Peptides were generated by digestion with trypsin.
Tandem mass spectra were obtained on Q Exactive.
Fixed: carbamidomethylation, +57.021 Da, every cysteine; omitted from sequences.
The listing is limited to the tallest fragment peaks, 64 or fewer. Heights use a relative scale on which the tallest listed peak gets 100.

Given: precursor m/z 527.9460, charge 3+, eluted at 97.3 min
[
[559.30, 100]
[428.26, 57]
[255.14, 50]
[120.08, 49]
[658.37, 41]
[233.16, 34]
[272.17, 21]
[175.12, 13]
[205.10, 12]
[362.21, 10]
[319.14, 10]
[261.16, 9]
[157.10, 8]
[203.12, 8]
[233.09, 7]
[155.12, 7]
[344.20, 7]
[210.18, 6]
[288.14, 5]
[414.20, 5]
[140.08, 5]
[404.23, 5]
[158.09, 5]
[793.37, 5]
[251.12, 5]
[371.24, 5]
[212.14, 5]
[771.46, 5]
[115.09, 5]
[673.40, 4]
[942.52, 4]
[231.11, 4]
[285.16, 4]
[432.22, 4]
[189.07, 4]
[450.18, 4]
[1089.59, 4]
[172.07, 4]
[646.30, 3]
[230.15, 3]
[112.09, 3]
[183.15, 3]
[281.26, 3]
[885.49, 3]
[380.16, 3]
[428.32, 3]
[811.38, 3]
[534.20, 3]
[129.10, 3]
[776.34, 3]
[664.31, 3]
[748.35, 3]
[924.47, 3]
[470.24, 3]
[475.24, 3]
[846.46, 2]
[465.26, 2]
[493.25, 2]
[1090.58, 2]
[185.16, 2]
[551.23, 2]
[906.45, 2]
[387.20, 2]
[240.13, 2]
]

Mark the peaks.
175.12 [y1] | 272.17 [y2] | 371.24 [y3] | 428.26 [y4] | 559.30 [y5] | 658.37 [y6] | 771.46 [y7] | 885.49 [y8] | 942.52 [y9] | 1089.59 [y10] | 261.16 [b2] | 362.21 [b3] | 493.25 [b4] | 811.38 [b7] | 924.47 [b8] | 158.09 [y1-NH3] | 255.14 [y2-NH3] | 344.20 [b3-H2O] | 475.24 [b4-H2O] | 793.37 [b7-H2O] | 906.45 [b8-H2O] | 233.16 [a2] | 465.26 [a4] | 129.10 [internal-GV-CO] | 157.10 [internal-GV] | 172.07 [internal-GN] | 189.07 [internal-MG] | 203.12 [internal-VM-CO] | 205.10 [internal-TM-CO] | 231.11 [internal-VM] | 233.09 [internal-TM] | 285.16 [internal-GNI] | 288.14 [internal-VMG] | 319.14 [internal-FGN] | 380.16 [internal-TMF] | 432.22 [internal-FGNI] | 450.18 [internal-MFGN] | 112.09 [imm. R-NH3] | 120.08 [imm. F]

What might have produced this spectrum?
FITMFGNIVMGVPR
Posterior probability: 99%